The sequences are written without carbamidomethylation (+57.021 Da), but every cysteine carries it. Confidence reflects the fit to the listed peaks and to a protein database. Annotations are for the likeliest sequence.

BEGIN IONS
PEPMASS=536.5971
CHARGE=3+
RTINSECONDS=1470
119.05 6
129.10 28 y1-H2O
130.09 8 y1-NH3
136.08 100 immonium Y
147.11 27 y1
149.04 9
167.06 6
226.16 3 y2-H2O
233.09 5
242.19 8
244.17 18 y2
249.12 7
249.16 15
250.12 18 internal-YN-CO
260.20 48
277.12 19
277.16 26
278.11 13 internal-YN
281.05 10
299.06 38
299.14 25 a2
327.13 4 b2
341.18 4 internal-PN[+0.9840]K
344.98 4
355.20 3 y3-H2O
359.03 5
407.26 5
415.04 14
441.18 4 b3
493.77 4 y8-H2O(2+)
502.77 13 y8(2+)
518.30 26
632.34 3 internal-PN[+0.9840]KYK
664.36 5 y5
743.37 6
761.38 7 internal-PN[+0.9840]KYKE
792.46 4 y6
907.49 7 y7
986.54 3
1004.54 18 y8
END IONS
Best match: YYNYPN[+0.9840]KYKEPK
Reliability: almost certain, 99%
Alternative assignments: none
Theoretical neutral mass: 1606.7668 Da; Mass error: +1.7 ppm; Cleavages seen: 8 of 11; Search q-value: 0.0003; Protein's organism: Clostridioides difficile; Neutral mass: 1606.769 Da

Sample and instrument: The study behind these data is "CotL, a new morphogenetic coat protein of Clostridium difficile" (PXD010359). The origin of the sample is Clostridioides difficile 630. The enzyme used for digestion was trypsin. MS/MS on Q Exactive HF, fragmentation by HCD.